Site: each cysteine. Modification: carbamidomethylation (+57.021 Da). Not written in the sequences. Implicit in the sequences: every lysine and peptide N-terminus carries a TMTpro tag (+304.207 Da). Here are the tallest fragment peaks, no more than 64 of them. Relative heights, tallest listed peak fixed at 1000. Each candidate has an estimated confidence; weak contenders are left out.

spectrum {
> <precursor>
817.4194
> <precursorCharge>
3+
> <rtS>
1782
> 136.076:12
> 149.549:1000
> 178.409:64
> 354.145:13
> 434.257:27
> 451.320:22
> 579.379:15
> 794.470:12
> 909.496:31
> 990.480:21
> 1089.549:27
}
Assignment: EPGSGSGGGVYW[+3.9949]VDSQQK
Chance of being right: 40%
Alternative assignments: other (60%)
Precursor neutral mass: 2449.236 Da
Fragment assignments: y(1) 451.320; y(2) 579.379; y(4) 794.470; y(5) 909.496; b(1) 434.257; b(9) 990.480; b(10) 1089.549; imm. Y 136.076

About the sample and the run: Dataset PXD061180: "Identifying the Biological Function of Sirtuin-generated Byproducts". Source species: Homo sapiens. Recorded for this sample: strain: HCT116; material: cell lysate; extract: soluble fraction after 48-58 °C heat gradient; multiplexed treatments: water control, O-acetyl-ADP-ribose, ADP-ribose, nicotinamide, NAD, AMP (1 mM each). enzyme=trypsin. The spectra come from Orbitrap Fusion Lumos, and fragmentation was by HCD.